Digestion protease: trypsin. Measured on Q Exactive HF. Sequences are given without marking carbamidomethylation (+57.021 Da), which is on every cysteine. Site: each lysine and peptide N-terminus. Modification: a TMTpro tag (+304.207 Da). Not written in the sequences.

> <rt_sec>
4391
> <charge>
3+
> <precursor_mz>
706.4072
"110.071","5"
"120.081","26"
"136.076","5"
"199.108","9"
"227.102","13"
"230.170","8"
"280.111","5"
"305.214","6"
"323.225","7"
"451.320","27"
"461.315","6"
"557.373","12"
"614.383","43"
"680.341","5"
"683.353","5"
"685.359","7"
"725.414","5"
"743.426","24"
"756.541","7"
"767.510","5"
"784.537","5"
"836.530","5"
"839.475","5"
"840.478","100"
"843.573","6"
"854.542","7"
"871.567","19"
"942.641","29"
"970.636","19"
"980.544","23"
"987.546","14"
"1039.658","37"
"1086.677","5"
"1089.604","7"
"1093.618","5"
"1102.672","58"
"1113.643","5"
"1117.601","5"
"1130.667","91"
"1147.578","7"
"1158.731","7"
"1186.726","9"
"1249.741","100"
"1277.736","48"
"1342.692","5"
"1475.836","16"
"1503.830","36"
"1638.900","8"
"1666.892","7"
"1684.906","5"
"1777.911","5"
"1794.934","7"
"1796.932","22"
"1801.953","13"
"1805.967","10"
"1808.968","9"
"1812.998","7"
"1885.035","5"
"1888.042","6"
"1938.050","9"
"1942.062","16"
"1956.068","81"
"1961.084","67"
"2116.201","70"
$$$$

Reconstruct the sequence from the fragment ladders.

A precursor at m/z 706.4072 with charge 3+ means a neutral mass of 2116.200 Da.

y ladder from the C-terminus, baseline water + proton = 19.018:
y1 451.320: +432.302 = K(+304.21)
y2 614.383: +163.063 = Y
y3 743.426: +129.043 = E
y4 840.478: +97.052 = P
y5 987.546: +147.068 = F
y6 1147.578: +160.032 = C(+57.02)
Final y -> MH+: 969.63 = residues not identified by this step

b ions: N-terminus first, starting mass one proton (1.007):
b1 461.315: +460.308 = R with the terminal +304.21
b? 784.537: +323.222 = residues not identified by this step
b? 871.567: +87.030 = S
b? 970.636: +99.069 = V
b? 1130.667: +160.031 = C(+57.02)
b? 1277.736: +147.069 = F
b? 1503.830: +226.094 = a gap that fits E + P (order open)
b? 1666.892: +163.062 = Y
Interval from the last b ion to the full peptide (MH+ less H2O): 432.30 = K(+304.21)

These singly charged ions give only part of the sequence: R<gap 323.222>SVCFPEYK.

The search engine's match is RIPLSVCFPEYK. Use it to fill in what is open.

- IPL: calculated 323.221, observed 323.222
Its calculated mass is 2116.200 Da, and the precursor gives 2116.200.

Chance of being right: 0.99
Matched peaks:
451.32	y1
614.38	y2
743.43	y3
840.48	y4
987.55	y5
1147.58	y6
461.32	b1
784.54	b4
871.57	b5
970.64	b6
1130.67	b7
1277.74	b8
1503.83	b10
1666.89	b11
725.41	y3-H2O
1638.90	y11-H2O
557.37	b2-NH3
767.51	b4-NH3
854.54	b5-NH3
1113.64	b7-NH3
756.54	a4
843.57	a5
942.64	a6
1102.67	a7
1249.74	a8
1475.84	a10
199.11	internal PE-CO
227.10	internal PE
120.08	Imm-F
136.08	Imm-Y
305.21	tag ion